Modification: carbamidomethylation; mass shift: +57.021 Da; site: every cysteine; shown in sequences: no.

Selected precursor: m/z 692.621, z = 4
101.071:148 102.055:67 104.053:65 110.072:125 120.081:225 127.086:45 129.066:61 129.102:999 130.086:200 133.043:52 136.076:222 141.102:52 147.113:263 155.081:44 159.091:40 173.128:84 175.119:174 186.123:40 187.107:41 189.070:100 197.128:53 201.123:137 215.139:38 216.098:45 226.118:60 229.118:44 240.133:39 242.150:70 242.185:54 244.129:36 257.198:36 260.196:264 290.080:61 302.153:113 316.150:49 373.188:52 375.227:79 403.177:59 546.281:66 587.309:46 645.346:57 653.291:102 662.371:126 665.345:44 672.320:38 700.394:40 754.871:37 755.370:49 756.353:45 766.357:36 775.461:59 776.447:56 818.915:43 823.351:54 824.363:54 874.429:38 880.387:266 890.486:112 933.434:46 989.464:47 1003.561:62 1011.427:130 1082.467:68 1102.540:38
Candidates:
1. KKDSQICELKYDKQIDLSTVDLK 99%
Monoisotopic mass: 2766.4473 Da | Bonds covered: 14 of 22 | Protein: Mesencephalic astrocyte-derived neurotrophic factor (MANF, P55145) | Protein's organism: Homo sapiens | Measured neutral mass: 2766.455 Da | Residues whose order the peaks leave open: D3-Q5, C7-E8, K10-D12, S18-V20
Explained peaks: 101.071 [immonium Q] | 102.055 [immonium E] | 129.102 [b2(2+)] | 130.086 [y1-NH3] | 133.043 [immonium C(cam)] | 136.076 [immonium Y] | 147.113 [y1] | 173.128 [int LS-CO] | 201.123 [int LS] | 216.098 [int SQ] | 229.118 [int ID] | 242.150 [int QI] | 242.185 [y2-H2O] | 244.129 [int KD] | 257.198 [b2] | 260.196 [y2] | 290.080 [int CE] | 316.150 [int DLS] | 375.227 [y3] | 546.281 [b13(3+)] | 587.309 [b5] | 645.346 [y6-NH3] | 662.371 [y6] | 700.394 [b6] | 754.871 [b12(2+)] | 755.370 [b12(2+) 13C] | 775.461 [y7] | 818.915 [b13(2+)] | 874.429 [b14-NH3(2+)] | 890.486 [y8] | 989.464 [b8] | 1003.561 [y9] | 1102.540 [b9]

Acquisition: Origin (species): Homo sapiens. The study maps proteome changes in primary human peripheral blood mononuclear cells upon inflammatory stimulation and the counter-regulation by dexamethasone. This dataset holds the nuclear protein fraction of inflammation-stimulated cells from three donors, each split into four parts measured in duplicate. Recorded for this sample: material: peripheral blood mononuclear cells; treatment: inflammatory stimulation; extract: nuclear proteins; method: Q Exactive LC-MS/MS. The peptides come from proteins digested with trypsin. Frag. method: HCD.